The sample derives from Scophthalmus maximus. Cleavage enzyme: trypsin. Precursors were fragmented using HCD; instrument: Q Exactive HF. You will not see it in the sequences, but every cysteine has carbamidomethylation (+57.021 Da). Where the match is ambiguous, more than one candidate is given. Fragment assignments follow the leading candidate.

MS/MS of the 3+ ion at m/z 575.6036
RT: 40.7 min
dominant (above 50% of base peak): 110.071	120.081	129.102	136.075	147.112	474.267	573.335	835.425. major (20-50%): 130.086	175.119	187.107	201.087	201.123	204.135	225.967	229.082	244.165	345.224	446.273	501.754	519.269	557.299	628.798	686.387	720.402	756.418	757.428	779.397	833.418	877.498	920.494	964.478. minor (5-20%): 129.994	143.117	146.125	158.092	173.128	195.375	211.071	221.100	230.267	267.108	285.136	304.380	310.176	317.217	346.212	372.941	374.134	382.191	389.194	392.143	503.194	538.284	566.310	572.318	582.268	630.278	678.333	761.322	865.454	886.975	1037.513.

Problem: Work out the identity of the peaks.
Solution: 120.081: imm(F); 158.092: y1-17; 175.119: y1; 345.224: y3; 374.134: EDF-18 internal; 392.143: EDF internal; 474.267: y4; 503.194: b9(2+); 573.335: y5; 630.278: b6; 720.402: y6; 761.322: b7; 835.425: y7; 964.478: y8

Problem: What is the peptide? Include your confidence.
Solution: NKDQGSMEDFVEGLR (prob. 99%)